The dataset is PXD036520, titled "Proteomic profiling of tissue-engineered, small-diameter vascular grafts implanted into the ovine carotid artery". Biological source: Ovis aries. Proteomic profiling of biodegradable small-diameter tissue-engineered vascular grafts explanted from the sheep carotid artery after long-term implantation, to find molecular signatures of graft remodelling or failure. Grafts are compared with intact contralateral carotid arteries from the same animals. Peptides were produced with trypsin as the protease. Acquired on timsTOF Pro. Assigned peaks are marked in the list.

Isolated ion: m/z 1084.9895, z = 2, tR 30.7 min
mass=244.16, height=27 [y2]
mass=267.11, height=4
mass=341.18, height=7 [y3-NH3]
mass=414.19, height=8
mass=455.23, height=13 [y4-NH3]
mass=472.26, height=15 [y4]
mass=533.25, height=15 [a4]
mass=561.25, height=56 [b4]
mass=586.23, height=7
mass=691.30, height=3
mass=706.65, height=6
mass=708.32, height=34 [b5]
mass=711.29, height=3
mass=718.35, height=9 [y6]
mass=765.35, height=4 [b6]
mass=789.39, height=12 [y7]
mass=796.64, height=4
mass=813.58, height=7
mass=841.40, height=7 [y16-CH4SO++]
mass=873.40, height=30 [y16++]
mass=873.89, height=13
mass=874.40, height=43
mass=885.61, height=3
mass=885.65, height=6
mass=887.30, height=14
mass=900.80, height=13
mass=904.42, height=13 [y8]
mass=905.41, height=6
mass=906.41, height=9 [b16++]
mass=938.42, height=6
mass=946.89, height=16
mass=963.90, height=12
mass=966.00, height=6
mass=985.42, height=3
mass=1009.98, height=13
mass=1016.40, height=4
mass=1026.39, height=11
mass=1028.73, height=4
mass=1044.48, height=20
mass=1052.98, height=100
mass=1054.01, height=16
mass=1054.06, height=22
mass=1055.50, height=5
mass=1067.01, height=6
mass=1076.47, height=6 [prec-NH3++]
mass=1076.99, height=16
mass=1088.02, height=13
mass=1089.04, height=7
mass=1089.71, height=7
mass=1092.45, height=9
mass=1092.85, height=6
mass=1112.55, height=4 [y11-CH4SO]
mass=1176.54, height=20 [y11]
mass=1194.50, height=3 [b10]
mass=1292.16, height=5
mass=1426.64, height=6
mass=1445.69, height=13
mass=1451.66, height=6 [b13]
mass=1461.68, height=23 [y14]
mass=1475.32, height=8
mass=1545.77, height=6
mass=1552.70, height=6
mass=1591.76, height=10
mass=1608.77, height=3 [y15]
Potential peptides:
1) FFEHFGDLSNADAVM[+15.9949]NNPK [99%]
Molecular formula: C96H137N25O31S | Monoisotopic mass: 2167.9633 Da | Error: +0.5 ppm | Share of listed intensity explained: 39% | Backbone bonds with an ion: 12 of 18 | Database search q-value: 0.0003